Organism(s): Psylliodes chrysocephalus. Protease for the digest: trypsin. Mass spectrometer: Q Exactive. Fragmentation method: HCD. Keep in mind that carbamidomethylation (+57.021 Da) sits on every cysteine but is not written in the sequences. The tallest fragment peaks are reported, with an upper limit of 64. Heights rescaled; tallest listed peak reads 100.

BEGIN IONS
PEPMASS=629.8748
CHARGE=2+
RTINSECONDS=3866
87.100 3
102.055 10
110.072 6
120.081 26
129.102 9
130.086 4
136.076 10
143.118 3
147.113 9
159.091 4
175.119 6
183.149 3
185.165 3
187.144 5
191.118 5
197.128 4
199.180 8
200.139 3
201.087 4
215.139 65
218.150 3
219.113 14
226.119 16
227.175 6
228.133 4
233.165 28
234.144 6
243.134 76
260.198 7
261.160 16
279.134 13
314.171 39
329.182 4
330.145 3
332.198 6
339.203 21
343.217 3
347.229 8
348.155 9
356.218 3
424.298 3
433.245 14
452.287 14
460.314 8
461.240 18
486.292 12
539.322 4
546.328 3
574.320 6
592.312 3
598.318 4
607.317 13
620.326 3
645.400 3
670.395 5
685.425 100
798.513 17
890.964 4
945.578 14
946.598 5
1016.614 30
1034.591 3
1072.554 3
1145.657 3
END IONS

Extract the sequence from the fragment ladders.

The neutral mass of the precursor (m/z 629.8748, 2+) is 1257.735 Da.

y series, C-terminal end first, starting from the mass of water plus a proton (19.018):
y1 147.113: +128.095 = K
y2 234.144: +87.031 = S
y3 347.229: +113.085 = L/I
y4 460.314: +113.085 = L/I
y6 685.425: +225.111 = a gap that fits P + Q (order open)
y7 798.513: +113.088 = L/I
y8 945.578: +147.065 = F
y9 1016.614: +71.036 = A
y10 1145.657: +129.043 = E
Spacing between the final y ion and MH+: 113.09 = L/I

The b-ion series, read from the N-terminus, with a start of 1.007 (one proton):
b2 243.134: +242.127 = a gap that fits E + L/I, or K + N (order open)
b3 314.171: +71.037 = A
b4 461.240: +147.069 = F
b5 574.320: +113.080 = L/I

From these steps alone: LEAFL[gap 225.111]LLSK. Any L could be I.

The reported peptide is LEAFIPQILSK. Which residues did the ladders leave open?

- PQ: calculated 225.111, observed 225.111
Total: 1257.733 Da calculated, 1257.735 Da from the precursor.

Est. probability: 0.99
Peak annotations: Imm-E = 102.055, Imm-F = 120.081, y1-H2O = 129.102, y1-NH3 = 130.086, y1 = 147.113, internal AF-CO = 191.118, internal IL-CO = 199.180, internal EA = 201.087, a2 = 215.139, internal AF = 219.113, internal PQ = 226.119, internal IL = 227.175, internal FI-CO = 233.165, y2 = 234.144, b2 = 243.134, internal FI = 261.160, b3 = 314.171, internal EAF-H2O = 330.145, internal AFI = 332.198, internal IPQ = 339.203, y6²⁺ = 343.217, y3 = 347.229, internal EAF = 348.155, a4 = 433.245, internal IPQI = 452.287, y4 = 460.314, b4 = 461.240, internal PQILS = 539.322, a5 = 546.328, b5 = 574.320, y6 = 685.425, y7 = 798.513, y8 = 945.578, y9 = 1016.614, y10 = 1145.657